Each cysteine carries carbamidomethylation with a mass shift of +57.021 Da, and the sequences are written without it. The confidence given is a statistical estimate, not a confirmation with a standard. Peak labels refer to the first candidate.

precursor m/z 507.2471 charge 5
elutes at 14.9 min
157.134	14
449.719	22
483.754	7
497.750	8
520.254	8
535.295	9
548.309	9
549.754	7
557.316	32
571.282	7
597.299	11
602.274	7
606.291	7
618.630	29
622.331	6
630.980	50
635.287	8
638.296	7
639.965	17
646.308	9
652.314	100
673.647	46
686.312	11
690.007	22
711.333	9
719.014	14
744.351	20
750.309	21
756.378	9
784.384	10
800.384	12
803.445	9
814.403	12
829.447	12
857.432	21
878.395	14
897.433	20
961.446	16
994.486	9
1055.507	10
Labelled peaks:
520.25	y4
635.29	y5
750.31	y6
878.40	y7
638.30	y10(2+)
602.27	y14(3+)
639.97	y15(3+)
673.65	y16(3+)
571.28	y5-64
686.31	y6-64
814.40	y7-64
961.45	y8-64
606.29	y10-64(2+)
157.13	a2
What it could be:
- AIESITLDREEIHM(ox)KDDM(ox)TPR | 0.90
Mods: oxidation on M14 and oxidation on M18 | Formula: C104H174N30O39S2 | Calculated mass: 2531.1996 Da | Precursor mass error: -0.2 ppm | Intensity explained: 29% | Cleavages seen: 8 of 20 | Residues the ladder does not order: A1-I5, D8-E11, I12-M14, M18-R21

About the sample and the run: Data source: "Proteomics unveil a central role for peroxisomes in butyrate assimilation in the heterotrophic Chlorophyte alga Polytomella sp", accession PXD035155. The sample analysed here came from Polytomella sp. SAG 198.80. Sample conditions: strain: SAG 198.80; material: cells; medium: HBP medium with butyrate (1 gC/L); time: exponential growth phase. Peptides were produced with trypsin as the protease. Mass spectrometer: Q Exactive HF.